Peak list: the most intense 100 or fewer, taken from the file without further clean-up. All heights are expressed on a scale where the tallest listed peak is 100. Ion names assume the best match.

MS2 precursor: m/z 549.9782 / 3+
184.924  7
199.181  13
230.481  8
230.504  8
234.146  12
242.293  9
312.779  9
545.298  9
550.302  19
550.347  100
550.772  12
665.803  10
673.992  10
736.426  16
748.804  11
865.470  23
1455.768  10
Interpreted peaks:
y2+ +SK 234.146
y6+ 736.426
y7+ +E 865.470
y9-NH3++ 545.298
a2+ 199.181
Shortlist:
- ILSIDQLEELFLSK | 60%
- other | 40%
Observed mass: 1646.913 Da

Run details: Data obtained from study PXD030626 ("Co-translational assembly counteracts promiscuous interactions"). Species of origin: Saccharomyces cerevisiae. Experimental condition: material: affinity pull-down eluate. Protein cleavage by trypsin. Run on Orbitrap Fusion Lumos. Where isotope peaks gave a fragment's charge, it was converted to its singly charged m/z.